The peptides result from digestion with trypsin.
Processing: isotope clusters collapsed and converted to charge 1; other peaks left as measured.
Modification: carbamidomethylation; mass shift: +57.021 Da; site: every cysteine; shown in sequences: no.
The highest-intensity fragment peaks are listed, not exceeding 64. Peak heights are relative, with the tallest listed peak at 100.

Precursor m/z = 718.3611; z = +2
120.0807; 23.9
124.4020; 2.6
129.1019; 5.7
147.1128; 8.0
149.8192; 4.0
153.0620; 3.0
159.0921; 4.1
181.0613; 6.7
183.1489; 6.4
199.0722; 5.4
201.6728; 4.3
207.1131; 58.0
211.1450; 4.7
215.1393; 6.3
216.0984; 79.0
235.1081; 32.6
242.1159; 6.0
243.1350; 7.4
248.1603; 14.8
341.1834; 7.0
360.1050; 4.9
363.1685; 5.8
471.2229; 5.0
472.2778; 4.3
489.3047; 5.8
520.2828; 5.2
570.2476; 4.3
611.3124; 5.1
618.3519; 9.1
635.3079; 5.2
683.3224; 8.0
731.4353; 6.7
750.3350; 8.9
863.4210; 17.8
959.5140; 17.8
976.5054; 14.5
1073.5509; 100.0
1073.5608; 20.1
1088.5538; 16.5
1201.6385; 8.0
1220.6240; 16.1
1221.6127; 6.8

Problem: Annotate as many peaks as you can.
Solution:
147.1128  y1 +K
520.2828  y4 +ELM
635.3079  y5 +D
750.3350  y6 +D
863.4210  y7 +I
976.5054  y8 +L
1073.5509  y9 +P
1220.6240  y10 +F
216.0984  b2 +SQ
363.1685  b3 +F
129.1019  y1-H2O
199.0722  b2-NH3
183.1489  internal PL-CO
211.1450  internal PL
215.1393  internal EL-CO
243.1350  internal EL
360.1050  internal DDE
683.3224  internal PLIDDE
120.0807  immonium F

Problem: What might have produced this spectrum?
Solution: SQFPLIDDELMK
Certainty: very high, 99%

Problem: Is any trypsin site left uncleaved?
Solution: Zero.

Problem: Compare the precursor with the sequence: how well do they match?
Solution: Since the calculated m/z is 718.3605, the error works out to +0.8 ppm.

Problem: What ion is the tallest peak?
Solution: m/z 1073.5509 = y9; the last 9 residues (PLIDDELMK), charge 1+.